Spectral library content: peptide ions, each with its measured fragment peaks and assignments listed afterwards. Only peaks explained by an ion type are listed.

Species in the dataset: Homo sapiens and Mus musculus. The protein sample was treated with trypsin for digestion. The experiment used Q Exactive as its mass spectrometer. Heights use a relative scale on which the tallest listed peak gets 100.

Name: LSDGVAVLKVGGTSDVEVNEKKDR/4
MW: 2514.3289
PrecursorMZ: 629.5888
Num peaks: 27
173.128 48 a2+
175.118 50 y1+
201.123 51 b2+
228.134 17 internal GVA
260.086 15 internal SDG
272.124 17 internal DGV
343.160 22 internal EVN
359.155 18 internal SDGV
418.239 18 y3+
444.747 27 y7++
616.305 15 y10++
625.335 19 y17+++
658.355 13 y18+++
682.036 54 y19+++
734.069 32 y21+++
758.870 17 y14-NH3++
767.378 100 y14++
772.405 41 y22+++
789.421 32 y6+
801.421 81 y23+++
816.912 80 y15++
880.955 46 y16++
881.460 58 y16++ iso1
888.479 26 y7+
937.498 43 y17++
1017.530 22 y8+
1022.549 25 y19++
Conf.: 0.99

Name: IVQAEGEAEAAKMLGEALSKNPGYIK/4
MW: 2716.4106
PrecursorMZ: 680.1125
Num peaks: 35
187.071 53 internal EG
200.103 40 internal QA
201.087 35 internal AE
213.159 100 b2+
228.134 49 internal VQ
258.108 36 internal AEG
260.196 29 y2+
329.144 21 internal QAE
341.217 44 b3+
453.754 18 y8++
545.815 28 y10++
577.333 72 y5+
630.330 17 y12-NH3++
638.846 23 y12++
664.360 38 y19+++
691.377 49 y6+
726.380 78 y21+++
760.911 30 y14++
769.401 42 y22+++
793.074 79 y23+++
819.472 30 y7+
824.954 24 y15++
825.454 31 y15++ iso1
860.474 31 y16++
895.995 42 y17++
906.503 83 y8+
960.511 44 y18++
996.033 70 y19++
1019.591 35 y9+
1060.554 17 y20++
1089.066 67 y21++
1153.586 41 y22++
1189.106 29 y23++
1276.689 44 y12+
1389.765 20 y13+
Conf.: 0.99

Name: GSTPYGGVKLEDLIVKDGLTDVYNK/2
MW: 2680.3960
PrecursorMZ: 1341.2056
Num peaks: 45
261.155 19 y2+
424.219 47 y3+
474.233 8 internal PYGGV
523.287 50 y4+
602.331 8 internal PYGGVK
638.309 26 y5+
701.325 14 b8-H2O+
719.334 13 b8+
739.359 26 y6+
847.437 10 b9+
892.443 10 y8-NH3+
909.465 71 y8+
942.508 9 b10-H2O+
960.517 26 b10+
982.041 9 y17++
1024.482 31 y9+
1080.068 17 b21++
1080.565 26 b21++ iso1
1088.587 12 y20++
1089.095 20 y20++ iso1
1089.564 19 b11+
1152.581 42 y10+
1204.578 48 b12+
1210.153 18 y22-NH3++
1218.664 47 y22++
1251.649 36 y11+
1268.151 16 b24++
1268.652 37 b24++ iso1
1317.667 17 b13+
1332.204 47 prec-H2O++
1332.701 100 prec-NH3++
1364.732 12 y12+
1365.744 13 y12+ iso1
1430.744 31 b14+
1477.825 28 y13+
1529.826 35 b15+
1592.859 19 y14+
1657.913 13 b16+
1721.902 18 y15+
1772.925 39 b17+
1834.960 21 y16+
1943.033 16 b19+
1963.073 18 y17+
2159.156 22 b21+
2258.177 11 b22+
Conf.: 0.99